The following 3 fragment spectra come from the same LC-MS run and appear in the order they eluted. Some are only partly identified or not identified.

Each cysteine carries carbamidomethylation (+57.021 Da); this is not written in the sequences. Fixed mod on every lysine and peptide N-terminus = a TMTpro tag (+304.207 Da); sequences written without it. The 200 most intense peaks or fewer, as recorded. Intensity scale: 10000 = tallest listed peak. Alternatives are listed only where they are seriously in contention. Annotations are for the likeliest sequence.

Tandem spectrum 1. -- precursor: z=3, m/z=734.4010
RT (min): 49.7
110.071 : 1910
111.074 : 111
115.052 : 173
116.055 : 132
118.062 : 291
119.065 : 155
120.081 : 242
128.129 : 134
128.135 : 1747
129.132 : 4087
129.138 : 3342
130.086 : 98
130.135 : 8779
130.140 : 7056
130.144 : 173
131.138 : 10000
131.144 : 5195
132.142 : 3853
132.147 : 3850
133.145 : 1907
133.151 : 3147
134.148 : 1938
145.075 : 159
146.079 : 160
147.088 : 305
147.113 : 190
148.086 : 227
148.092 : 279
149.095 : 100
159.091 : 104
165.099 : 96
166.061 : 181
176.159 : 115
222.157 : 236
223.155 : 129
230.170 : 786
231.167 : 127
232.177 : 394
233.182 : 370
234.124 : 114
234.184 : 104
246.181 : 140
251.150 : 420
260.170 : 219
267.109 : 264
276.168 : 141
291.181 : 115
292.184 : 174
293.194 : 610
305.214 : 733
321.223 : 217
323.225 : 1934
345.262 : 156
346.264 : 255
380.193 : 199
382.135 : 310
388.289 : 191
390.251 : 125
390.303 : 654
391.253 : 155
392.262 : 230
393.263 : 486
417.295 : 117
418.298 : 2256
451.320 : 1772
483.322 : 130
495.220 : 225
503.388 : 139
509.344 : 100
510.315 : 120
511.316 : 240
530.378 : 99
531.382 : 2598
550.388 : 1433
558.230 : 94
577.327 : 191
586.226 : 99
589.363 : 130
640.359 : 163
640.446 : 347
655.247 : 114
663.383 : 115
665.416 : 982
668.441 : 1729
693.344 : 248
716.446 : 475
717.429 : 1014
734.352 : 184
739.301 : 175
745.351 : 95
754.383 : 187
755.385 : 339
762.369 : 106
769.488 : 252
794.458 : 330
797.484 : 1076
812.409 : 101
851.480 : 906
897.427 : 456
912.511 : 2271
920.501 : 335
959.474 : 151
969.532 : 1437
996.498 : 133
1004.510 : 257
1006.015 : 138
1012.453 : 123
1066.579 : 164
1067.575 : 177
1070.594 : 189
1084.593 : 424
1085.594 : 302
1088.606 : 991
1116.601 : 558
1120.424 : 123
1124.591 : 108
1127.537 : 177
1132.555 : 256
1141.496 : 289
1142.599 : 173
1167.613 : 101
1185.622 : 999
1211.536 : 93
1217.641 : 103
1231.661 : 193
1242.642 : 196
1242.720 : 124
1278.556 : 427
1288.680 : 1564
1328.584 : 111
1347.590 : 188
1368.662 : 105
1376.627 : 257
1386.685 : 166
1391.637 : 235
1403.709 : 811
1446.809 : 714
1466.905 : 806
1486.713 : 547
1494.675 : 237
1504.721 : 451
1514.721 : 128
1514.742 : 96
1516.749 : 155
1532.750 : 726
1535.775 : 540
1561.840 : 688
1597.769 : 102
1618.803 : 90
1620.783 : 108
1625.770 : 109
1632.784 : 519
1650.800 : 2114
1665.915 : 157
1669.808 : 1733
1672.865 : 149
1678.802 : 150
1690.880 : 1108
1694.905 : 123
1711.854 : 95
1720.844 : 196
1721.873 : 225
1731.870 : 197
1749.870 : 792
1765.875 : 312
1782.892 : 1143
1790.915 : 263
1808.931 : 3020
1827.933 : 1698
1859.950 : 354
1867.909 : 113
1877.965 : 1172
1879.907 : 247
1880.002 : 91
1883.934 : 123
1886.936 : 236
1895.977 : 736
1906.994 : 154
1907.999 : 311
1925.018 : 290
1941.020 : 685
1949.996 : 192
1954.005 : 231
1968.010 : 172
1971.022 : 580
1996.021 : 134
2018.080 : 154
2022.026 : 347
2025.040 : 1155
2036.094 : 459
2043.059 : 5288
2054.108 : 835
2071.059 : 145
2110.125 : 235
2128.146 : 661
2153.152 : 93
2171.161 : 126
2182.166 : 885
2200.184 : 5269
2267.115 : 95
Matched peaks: nothing assigned
Peptide candidates: unassigned

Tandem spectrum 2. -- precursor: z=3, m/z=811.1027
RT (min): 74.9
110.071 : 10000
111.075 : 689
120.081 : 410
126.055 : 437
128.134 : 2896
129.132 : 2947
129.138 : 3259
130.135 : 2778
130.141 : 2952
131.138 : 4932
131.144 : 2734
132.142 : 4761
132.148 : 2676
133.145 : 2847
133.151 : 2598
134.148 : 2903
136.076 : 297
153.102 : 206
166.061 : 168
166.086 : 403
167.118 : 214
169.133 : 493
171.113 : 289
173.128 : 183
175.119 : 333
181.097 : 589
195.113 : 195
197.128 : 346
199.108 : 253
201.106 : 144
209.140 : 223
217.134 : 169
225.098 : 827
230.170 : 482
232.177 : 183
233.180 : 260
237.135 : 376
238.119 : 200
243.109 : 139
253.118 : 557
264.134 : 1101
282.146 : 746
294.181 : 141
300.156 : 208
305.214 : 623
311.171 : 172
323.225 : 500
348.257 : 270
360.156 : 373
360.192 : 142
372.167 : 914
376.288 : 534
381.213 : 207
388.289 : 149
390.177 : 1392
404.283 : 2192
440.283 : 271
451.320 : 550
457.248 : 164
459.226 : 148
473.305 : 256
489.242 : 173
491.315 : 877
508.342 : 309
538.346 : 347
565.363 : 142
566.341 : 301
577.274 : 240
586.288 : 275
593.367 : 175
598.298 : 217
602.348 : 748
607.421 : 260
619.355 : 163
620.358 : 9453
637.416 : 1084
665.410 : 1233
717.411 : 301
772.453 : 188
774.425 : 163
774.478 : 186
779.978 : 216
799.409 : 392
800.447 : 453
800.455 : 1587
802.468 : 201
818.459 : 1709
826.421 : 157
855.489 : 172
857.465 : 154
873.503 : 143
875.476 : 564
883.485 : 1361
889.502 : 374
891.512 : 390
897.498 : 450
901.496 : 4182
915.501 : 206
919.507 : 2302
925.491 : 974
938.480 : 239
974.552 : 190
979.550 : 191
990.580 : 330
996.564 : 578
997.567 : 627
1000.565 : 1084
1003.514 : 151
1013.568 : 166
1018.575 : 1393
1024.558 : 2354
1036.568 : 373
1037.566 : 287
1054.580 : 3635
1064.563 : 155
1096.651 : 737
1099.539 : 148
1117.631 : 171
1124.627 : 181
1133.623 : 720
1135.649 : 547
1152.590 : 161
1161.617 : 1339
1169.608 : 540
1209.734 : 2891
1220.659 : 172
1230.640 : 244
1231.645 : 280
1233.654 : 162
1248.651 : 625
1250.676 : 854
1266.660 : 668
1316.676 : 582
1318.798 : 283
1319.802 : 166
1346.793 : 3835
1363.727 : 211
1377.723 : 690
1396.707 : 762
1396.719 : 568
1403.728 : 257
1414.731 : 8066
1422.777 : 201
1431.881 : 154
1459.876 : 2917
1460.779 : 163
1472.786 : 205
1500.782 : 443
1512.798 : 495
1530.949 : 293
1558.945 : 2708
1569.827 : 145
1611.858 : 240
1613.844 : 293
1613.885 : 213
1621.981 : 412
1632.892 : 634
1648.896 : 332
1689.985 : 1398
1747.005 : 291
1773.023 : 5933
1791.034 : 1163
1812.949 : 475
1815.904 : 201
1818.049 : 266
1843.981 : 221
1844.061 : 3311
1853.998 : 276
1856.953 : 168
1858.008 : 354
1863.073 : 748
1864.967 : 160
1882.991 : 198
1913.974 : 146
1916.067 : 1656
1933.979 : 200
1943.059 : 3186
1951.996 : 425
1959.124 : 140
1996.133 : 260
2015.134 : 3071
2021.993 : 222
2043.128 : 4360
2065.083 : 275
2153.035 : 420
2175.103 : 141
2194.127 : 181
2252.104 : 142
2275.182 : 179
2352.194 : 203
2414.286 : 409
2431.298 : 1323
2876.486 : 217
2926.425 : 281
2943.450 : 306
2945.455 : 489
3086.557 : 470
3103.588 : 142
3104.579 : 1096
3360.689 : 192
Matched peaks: nothing assigned
Peptide candidates: unknown

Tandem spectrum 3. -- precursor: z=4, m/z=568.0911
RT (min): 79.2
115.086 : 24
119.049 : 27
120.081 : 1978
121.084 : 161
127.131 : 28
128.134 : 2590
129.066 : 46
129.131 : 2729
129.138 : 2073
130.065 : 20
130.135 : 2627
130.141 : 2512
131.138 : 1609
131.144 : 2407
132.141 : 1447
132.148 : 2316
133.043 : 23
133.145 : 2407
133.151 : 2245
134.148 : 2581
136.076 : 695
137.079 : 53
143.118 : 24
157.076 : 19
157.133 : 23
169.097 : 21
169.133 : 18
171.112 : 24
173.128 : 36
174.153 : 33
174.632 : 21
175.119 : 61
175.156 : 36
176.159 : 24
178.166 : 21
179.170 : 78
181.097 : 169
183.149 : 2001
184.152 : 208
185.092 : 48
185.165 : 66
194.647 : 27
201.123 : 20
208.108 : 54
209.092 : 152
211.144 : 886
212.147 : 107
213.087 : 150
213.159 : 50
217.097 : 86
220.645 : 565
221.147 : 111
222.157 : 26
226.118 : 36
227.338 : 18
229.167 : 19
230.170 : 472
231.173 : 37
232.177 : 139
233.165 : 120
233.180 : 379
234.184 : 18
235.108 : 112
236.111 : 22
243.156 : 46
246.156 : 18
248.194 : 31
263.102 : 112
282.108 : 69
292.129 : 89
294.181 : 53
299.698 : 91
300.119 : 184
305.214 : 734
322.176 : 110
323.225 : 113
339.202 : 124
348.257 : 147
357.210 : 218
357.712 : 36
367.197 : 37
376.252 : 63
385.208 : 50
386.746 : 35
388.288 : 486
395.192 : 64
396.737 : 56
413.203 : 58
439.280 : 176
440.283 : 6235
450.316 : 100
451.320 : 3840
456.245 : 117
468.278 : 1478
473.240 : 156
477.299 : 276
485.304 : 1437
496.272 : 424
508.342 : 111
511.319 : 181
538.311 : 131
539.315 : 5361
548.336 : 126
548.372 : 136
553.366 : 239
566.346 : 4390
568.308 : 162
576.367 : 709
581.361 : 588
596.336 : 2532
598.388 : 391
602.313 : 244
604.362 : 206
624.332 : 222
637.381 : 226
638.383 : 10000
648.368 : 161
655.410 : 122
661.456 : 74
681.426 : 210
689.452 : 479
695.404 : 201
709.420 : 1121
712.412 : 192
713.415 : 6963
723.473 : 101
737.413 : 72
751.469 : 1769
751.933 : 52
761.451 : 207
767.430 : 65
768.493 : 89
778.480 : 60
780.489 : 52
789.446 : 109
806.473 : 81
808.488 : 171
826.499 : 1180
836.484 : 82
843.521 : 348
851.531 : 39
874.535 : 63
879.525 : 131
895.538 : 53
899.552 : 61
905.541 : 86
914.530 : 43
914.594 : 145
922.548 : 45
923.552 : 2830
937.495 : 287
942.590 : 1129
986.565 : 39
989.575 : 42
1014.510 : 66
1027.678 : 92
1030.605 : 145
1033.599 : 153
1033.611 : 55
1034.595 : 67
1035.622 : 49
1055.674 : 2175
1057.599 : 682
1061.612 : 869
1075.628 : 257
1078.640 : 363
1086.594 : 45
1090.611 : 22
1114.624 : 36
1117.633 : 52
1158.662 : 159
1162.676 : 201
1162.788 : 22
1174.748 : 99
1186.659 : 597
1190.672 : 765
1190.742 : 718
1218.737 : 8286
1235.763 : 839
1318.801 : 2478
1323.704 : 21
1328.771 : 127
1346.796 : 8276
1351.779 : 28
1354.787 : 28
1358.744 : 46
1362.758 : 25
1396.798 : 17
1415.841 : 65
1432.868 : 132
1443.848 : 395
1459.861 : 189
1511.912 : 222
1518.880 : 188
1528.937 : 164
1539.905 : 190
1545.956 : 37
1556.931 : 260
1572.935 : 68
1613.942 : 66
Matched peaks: nothing assigned
Peptide candidates: unidentified

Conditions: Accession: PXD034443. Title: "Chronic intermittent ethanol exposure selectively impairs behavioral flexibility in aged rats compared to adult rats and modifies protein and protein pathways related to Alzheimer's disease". Organism of origin: Rattus norvegicus. Sample conditions: material: hippocampus; time: aged (70 weeks old at start); tmt mix: ethanol gavage and water gavage rats; fraction: 2. The protease used was trypsin. The instrument used was Q Exactive HF.